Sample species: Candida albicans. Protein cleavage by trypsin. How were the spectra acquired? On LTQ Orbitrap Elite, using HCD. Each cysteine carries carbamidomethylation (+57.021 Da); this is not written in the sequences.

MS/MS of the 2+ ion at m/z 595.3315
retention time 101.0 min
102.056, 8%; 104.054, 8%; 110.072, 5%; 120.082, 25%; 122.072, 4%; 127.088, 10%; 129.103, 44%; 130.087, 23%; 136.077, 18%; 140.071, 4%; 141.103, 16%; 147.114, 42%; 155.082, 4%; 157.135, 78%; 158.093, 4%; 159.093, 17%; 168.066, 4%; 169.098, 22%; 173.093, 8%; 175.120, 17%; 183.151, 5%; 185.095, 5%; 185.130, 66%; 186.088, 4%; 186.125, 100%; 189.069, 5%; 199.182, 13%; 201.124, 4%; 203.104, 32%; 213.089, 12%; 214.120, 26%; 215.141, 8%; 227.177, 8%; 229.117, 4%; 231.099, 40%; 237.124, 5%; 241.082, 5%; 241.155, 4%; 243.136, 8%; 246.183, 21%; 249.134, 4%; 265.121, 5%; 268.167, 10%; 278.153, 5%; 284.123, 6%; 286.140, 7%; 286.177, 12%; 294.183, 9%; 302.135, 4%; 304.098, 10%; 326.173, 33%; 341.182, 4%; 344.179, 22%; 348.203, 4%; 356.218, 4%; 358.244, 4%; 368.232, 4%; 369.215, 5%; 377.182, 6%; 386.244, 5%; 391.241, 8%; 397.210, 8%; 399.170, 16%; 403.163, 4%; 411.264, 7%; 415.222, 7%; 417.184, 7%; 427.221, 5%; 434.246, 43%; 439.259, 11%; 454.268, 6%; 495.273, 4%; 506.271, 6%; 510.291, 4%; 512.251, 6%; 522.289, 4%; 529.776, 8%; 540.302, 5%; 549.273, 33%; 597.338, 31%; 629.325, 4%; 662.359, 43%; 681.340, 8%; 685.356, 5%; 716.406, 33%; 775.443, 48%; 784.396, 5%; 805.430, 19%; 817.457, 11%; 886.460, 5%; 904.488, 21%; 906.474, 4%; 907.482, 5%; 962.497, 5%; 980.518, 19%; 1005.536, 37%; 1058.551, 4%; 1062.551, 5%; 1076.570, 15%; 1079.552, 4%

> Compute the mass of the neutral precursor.
Using (m/z − 1.00728) × 2, the mass is 1188.648 Da.

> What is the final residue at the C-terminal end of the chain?
K = lysine.

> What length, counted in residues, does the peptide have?
Peptide length = 11 residues.

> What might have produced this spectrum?
LATELLDGMVK
ID confidence: confident
Not ruled out: none

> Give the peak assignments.
ion	m/z
a2+	157.135
b2+	185.130
y7+	775.443
y1-H2O+	129.103
y6+	662.359
y4+	434.246
y1+	147.114
y9+	1005.536
y5+	549.273
y1-NH3+	130.087
y2+	246.183
y8+	904.488
y10+	1076.570
b3+	286.177
b3-H2O+	268.167
int. DGM	304.098
b4-H2O+	397.210
immonium E	102.056
immonium M	104.054
b4+	415.222
int. LDG	286.140
int. LDGM	417.184
int. ATE	302.135
b5-H2O+	510.291
int. ELL	356.218

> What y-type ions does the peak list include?
y1, y2, y4, y5, y6, y7, y8, y9 and y10.